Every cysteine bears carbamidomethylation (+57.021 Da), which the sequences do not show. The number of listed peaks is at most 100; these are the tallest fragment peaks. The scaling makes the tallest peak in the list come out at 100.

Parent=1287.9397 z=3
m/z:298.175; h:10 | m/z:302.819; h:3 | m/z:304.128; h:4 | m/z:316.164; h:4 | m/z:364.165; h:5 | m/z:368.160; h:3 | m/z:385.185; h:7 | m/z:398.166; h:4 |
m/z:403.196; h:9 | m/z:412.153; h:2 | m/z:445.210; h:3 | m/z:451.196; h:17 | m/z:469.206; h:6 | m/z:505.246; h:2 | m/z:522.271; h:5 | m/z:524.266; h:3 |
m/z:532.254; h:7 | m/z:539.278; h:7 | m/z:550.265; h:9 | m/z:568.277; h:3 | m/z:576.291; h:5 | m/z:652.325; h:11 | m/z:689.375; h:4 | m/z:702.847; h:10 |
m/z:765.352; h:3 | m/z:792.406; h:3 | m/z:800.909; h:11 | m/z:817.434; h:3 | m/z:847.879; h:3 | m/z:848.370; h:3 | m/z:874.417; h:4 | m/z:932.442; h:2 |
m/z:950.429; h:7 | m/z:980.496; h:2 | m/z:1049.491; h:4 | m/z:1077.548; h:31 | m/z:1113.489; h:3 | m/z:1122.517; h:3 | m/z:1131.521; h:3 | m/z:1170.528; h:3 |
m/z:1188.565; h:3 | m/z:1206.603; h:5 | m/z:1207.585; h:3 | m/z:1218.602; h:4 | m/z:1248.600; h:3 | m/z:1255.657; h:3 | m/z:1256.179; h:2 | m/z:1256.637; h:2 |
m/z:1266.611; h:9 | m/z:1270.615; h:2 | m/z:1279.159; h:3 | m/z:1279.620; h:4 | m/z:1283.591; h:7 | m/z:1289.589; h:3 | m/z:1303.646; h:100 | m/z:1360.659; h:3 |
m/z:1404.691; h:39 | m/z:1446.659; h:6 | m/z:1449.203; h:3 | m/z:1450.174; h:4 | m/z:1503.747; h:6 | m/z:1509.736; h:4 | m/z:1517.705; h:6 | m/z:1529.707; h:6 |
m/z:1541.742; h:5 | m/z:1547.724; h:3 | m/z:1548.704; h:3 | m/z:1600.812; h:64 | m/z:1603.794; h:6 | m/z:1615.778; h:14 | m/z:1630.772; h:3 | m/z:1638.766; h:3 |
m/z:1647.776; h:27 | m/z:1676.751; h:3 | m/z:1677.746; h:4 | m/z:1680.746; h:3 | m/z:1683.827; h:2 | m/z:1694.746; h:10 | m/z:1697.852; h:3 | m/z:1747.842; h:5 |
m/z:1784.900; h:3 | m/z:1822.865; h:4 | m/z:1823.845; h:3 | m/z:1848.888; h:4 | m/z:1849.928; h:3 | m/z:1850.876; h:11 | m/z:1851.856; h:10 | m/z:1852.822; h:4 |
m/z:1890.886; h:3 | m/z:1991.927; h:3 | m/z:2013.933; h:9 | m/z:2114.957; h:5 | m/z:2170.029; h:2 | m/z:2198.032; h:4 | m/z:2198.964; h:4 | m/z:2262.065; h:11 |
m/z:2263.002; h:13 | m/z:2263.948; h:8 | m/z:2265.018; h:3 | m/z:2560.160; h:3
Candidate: FSFSVPDGQPRPSDYGIYTM[Oxidation]PVTPEPYQLCAVAR, probability 0.90
Elemental formula: C174H257N43O53S2
Precursor mass error: -5.3 ppm
Matched intensity: 68%
Backbone bonds with an ion: 20 of 33
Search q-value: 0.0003
Source protein: Cytochrome P450 2D26 (Cyp2d26, Q8CIM7)
Position in protein: 467-500
Protein's organism: Mus musculus
Peak identities: y5 576.291, y6 689.375, y7 817.434, y8 980.496, y9 1077.548, y9^2 539.278, y10 1206.603, y11 1303.646, y11^2 652.325, y12 1404.691, y12^2 702.847, y13 1503.747, y14 1600.812, y14^2 800.909, y15 1747.842, y15^2 874.417, y16 1848.888, y25^2 1449.203, y27^2 1541.742, y29^2 1647.776, b4 469.206, b5 568.277, b11 1218.602, b14 1517.705, b15 1680.746, b17 1850.876, b18 2013.933, b19 2114.957, b20^2 1131.521, y10-18 1188.565, y14-17^2 792.406, y16-64 1784.900, y27-64^2 1509.736, y29-64^2 1615.778, y29-18^2 1638.766, b3-18 364.165, b4-18 451.196, b5-18 550.265, b19-17^2 1049.491, b20-18^2 1122.517, a17 1822.865, p-64^3 1266.611, PVT internal 298.175, PDGQ internal 398.166, YTM[Oxidation] internal 412.153, TM[Oxidation]PV internal 445.210, PVTPE internal 524.266

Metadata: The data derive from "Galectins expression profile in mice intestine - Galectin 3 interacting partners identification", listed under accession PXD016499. Organism of origin: Mus musculus. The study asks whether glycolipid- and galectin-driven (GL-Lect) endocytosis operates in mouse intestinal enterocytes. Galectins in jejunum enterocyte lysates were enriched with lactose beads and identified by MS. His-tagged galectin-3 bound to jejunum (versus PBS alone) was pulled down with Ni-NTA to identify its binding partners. Proteolysis: trypsin. The experiment used HCD for fragmentation.